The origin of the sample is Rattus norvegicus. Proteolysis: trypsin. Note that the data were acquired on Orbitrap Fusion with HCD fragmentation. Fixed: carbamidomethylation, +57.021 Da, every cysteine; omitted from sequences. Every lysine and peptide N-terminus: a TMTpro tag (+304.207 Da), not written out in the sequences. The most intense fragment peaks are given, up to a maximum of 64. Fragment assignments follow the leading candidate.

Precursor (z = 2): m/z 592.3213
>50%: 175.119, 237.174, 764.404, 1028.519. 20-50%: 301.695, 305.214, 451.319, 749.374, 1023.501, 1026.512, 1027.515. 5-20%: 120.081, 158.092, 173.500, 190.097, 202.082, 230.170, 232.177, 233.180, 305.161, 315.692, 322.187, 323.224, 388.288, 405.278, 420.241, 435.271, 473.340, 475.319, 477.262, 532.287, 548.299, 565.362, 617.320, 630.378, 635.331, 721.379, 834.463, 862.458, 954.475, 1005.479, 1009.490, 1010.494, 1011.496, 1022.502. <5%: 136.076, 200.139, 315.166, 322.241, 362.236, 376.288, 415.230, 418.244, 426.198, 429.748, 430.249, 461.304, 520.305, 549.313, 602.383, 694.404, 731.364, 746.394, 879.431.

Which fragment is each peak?
m/z 175.12: y1 +R
m/z 322.19: y2 +F
m/z 435.27: y3 +I
m/z 549.31: y4 +N
m/z 764.40: y7 +GAS
m/z 420.24: b1 +D
m/z 477.26: b2 +G
m/z 548.30: b3 +A
m/z 635.33: b4 +S
m/z 749.37: b5 +N
m/z 862.46: b6 +I
m/z 158.09: y1-NH3
m/z 305.16: y2-NH3
m/z 418.24: y3-NH3
m/z 532.29: y4-NH3
m/z 746.39: y7-H2O
m/z 617.32: b4-H2O
m/z 731.36: b5-H2O
m/z 520.31: a3
m/z 721.38: a5
m/z 834.46: a6
m/z 315.17: SNI internal
m/z 120.08: immonium F
m/z 305.21: whole tag

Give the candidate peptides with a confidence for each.
1. DGASNIFR [0.99]

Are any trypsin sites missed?
No missed cleavages.

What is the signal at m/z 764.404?
The signal at m/z 764.404 corresponds to y7, namely the last 7 residues (GASNIFR), charge 1+.